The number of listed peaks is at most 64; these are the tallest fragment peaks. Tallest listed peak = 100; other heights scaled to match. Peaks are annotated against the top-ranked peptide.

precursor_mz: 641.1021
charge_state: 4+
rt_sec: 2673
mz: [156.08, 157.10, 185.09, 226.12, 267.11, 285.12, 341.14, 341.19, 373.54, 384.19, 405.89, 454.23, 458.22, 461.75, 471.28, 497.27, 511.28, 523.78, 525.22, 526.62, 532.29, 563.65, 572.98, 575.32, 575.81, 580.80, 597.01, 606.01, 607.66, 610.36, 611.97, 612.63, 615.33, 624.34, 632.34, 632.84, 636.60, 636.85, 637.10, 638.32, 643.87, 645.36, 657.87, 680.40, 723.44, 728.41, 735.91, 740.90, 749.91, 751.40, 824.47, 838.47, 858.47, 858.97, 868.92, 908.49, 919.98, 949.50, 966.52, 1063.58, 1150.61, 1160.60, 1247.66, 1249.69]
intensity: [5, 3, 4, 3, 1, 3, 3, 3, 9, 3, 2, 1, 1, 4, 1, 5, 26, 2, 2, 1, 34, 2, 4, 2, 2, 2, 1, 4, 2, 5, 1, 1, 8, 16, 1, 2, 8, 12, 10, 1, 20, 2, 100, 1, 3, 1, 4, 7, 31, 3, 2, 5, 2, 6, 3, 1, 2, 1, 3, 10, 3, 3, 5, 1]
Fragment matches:
b(12)²⁺ 657.87
y(9)²⁺ 532.29
b(14)²⁺ 749.91
b(9)²⁺ 511.28
y(11)²⁺ 624.34
precursor-NH3⁴⁺ 636.85
y(9) 1063.58
precursor-NH3⁴⁺+i 637.10
b(10)³⁺ 373.54
precursor-H2O⁴⁺ 636.60
y(11)-H2O²⁺ 615.33
b(14)-H2O²⁺ 740.90
y(7) 838.47
y(11) 1247.66
y(5) 610.36
y(1) 156.08
y(4) 497.27
internal-PS 185.09
b(8)²⁺ 461.75
internal-PQD 341.14
y(6) 723.44
y(3) 384.19
b(9)³⁺ 341.19
internal-PS-CO 157.10
internal-PQ 226.12
y(2) 285.12
y(8) 966.52
y(10) 1150.61
y(10)²⁺ 575.81
y(9)-NH3²⁺ 523.78
b(11)³⁺ 405.89
b(16)³⁺ 575.32
b(17)²⁺ 919.98
y(2)-H2O 267.11
internal-PSPQDL 638.32
y(8)-NH3 949.50
internal-EQVP 454.23
internal-PQDLLL 680.40
Shortlist: {"RTPRPGEQVPPVPSPQDLLLVEH": "secure"}
PTMs: none; Elemental formula: C114H185N33O34; Matched intensity: 82%; Bond coverage: 15 of 22; Precursor neutral mass: 2560.379 Da; Order not fixed by the main ion series: R1-Q8

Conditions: Sample conditions: run type: standard. The data were collected using HCD fragmentation. The sample consists of synthetic peptides.